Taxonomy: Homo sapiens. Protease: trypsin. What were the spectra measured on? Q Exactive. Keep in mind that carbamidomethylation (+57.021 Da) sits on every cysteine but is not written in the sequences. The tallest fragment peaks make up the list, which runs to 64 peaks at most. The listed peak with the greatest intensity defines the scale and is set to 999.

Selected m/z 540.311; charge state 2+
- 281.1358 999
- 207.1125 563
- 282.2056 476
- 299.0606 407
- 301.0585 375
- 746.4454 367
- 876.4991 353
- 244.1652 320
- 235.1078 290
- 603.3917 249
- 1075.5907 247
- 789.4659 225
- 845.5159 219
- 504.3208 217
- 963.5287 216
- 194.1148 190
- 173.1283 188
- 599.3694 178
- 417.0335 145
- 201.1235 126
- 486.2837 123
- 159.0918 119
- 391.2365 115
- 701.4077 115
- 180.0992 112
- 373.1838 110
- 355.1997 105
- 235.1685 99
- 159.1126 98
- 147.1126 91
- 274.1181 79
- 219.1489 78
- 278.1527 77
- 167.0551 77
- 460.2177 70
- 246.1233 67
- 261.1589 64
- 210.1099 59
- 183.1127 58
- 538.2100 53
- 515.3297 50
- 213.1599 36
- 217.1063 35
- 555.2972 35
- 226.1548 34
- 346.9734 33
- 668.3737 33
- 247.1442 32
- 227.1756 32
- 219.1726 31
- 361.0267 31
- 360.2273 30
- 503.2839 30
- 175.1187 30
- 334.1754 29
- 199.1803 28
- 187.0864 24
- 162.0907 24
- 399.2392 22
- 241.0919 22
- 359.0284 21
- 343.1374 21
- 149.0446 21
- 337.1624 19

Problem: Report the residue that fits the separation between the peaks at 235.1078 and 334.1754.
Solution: Gap 99.0676: valine (V), residue mass 99.0684.

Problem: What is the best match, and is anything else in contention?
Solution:
  SFVFILEPK - 99%

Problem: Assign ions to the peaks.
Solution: y1 = 147.11 | a2 = 207.11 | y2-H2O = 226.15 | b2 = 235.11 | y2 = 244.17 | b3 = 334.18 | y3-H2O = 355.20 | int VFI = 360.23 | int FILE = 503.28 | y5 = 599.37 | y6 = 746.45 | y7 = 845.52

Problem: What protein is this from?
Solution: 1-phosphatidylinositol 4,5-bisphosphate phosphodiesterase gamma-2 (PLCG2, P16885), residues 871 to 879.